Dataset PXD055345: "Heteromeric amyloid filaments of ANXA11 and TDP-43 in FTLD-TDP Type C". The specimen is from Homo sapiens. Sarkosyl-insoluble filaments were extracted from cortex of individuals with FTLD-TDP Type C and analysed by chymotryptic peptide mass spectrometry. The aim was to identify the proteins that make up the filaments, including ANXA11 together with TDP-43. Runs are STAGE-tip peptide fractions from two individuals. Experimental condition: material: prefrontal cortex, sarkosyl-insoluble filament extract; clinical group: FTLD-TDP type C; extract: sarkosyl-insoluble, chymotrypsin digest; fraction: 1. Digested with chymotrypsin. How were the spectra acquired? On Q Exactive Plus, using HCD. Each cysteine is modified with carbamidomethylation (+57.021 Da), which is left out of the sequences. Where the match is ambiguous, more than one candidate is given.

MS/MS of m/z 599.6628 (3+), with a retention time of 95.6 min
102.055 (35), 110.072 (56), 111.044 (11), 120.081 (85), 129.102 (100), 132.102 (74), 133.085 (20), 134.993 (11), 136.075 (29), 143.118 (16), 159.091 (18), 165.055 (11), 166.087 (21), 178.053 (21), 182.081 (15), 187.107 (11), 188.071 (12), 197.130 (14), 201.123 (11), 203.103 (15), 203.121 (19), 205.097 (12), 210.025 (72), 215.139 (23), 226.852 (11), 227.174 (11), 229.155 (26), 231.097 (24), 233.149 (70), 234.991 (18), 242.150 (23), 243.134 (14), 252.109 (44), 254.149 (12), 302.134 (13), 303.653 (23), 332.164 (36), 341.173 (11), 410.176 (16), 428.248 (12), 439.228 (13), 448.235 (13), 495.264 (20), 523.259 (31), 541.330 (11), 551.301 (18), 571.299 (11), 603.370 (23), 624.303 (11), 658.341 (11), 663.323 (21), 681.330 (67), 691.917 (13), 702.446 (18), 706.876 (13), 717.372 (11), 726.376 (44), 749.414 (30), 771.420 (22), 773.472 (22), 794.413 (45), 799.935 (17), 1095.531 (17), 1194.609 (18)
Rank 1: HNTGITGITEAVKEITL (0.99)
Mods: none; Molecular formula: C78H133N21O27; Theoretical neutral mass: 1795.9680 Da; Matched intensity: 51%; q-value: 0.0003; Protein's organism: Homo sapiens; Precursor neutral mass: 1795.967 Da; Residues whose order the peaks leave open: H1-N2, T3-G4, K13-E14
What each peak is: {"immonium E": 102.055, "immonium H": 110.072, "y1": 132.102, "internal-TE-28": 203.103, "y2-18": 215.139, "internal-TE": 231.097, "y2": 233.149, "internal-EI": 243.134, "b2": 252.109, "internal-TEA": 302.134, "b6-18(2+)": 303.653, "b7-18(2+)": 332.164, "b4": 410.176, "internal-EAVK": 428.248, "b9-18(2+)": 439.228, "b9(2+)": 448.235, "a5": 495.264, "b5": 523.259, "y5": 603.370, "b6": 624.303, "b7-18": 663.323, "b7": 681.330, "b14-18(2+)": 717.372, "b14(2+)": 726.376, "y7": 773.472, "b8": 794.413, "b11": 1095.531, "b12": 1194.609}